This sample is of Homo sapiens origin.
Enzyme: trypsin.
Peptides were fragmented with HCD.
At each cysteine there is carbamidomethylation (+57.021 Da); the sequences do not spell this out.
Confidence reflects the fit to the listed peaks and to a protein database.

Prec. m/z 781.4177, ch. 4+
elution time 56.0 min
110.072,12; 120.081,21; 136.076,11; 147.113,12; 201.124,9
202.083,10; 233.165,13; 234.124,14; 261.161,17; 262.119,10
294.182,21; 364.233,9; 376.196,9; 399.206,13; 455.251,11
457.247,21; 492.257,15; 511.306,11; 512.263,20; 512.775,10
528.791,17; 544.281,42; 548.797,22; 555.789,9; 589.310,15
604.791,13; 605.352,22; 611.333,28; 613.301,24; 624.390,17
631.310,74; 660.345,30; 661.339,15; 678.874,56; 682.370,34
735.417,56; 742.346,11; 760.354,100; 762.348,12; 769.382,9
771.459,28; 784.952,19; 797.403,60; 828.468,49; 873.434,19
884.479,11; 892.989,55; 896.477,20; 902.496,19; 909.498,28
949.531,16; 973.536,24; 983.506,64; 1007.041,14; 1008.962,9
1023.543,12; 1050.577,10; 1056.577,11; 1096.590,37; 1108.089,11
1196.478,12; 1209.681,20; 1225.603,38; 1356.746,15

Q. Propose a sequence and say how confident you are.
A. NFLHVAVQNSDIESVLFLISVHANVNSR
Chance of being right: 99%

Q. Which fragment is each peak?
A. imm H = 110.072 | imm F = 120.081 | internal-IS = 201.124 | internal-NS = 202.083 | internal-FL-CO = 233.165 | a2 = 234.124 | internal-FL = 261.161 | b2 = 262.119 | y3 = 376.196 | y7 2+ = 399.206 | b8 2+ = 455.251 | y9 2+ = 492.257 | b4 = 512.263 | y10 2+ = 548.797 | b10 2+ = 555.789 | y5 = 589.310 | b11-NH3 2+ = 604.791 | b5 = 611.333 | b11 2+ = 613.301 | y6 = 660.345 | b12-NH3 2+ = 661.339 | y12 2+ = 678.874 | b6 = 682.370 | y13 2+ = 735.417 | y14 2+ = 784.952 | y7 = 797.403 | y15 2+ = 828.468 | y16-NH3 2+ = 884.479 | y16 2+ = 892.989 | y8 = 896.477 | b8 = 909.498 | y17 2+ = 949.531 | y9 = 983.506 | y18 2+ = 1007.041 | b9 = 1023.543 | y10 = 1096.590 | y11 = 1209.681 | b11 = 1225.603 | y12 = 1356.746